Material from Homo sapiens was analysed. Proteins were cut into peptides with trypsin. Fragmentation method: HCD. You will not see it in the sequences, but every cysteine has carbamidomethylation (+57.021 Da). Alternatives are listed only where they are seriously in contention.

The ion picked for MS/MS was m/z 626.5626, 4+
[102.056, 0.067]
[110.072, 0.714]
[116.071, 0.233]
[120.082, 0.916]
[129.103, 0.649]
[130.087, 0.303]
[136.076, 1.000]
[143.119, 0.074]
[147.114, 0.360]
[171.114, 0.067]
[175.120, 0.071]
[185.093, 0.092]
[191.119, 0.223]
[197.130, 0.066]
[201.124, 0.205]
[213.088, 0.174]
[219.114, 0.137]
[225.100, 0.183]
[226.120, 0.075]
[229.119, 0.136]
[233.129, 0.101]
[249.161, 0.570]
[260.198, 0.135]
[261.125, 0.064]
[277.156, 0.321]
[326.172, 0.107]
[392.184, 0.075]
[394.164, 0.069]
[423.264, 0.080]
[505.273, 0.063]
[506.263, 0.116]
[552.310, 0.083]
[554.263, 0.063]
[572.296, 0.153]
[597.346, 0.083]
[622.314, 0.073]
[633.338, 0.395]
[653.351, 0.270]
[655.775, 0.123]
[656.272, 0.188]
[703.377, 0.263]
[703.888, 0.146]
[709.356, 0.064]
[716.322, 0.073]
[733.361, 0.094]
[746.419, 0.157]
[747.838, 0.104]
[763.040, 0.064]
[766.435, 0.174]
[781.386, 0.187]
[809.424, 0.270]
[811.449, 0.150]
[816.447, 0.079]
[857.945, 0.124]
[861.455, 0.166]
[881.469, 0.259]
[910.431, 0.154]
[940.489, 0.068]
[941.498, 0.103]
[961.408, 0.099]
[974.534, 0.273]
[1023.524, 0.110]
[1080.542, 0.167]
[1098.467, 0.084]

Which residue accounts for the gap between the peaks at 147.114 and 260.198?
Gap: 113.084 | Match: leucine or isoleucine (L/I) | Residue mass: 113.084

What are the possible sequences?
FASHCLMNHPDLAKDLTEYLK [0.99]

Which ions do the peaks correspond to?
{"Imm-E": 102.056, "Imm-H": 110.072, "Imm-F": 120.082, "y1-H2O": 129.103, "y1-NH3": 130.087, "Imm-Y": 136.076, "y1": 147.114, "internal PD-CO": 185.093, "a2": 191.119, "internal DL-CO": 201.124, "internal PD": 213.088, "b2": 219.114, "internal SH": 225.100, "internal DL": 229.119, "y2": 260.198, "internal PDL": 326.172, "internal TEY": 394.164, "y3": 423.264, "y4": 552.310, "y10^2": 597.346, "prec-NH3^4": 622.314, "y5": 653.351, "b11^2": 655.775, "b11^2 iso1": 656.272, "y12^2": 703.377, "b6": 716.322, "y18^3": 733.361, "b13^2": 747.838, "y6": 766.435, "y7": 881.469, "b8": 961.408, "b9": 1098.467}
Probably mixed in: IYLDLPQNFK/2 at m/z 625.85, with b2 277.156, y5 633.338, y6 746.419, y7 861.455, y8 974.534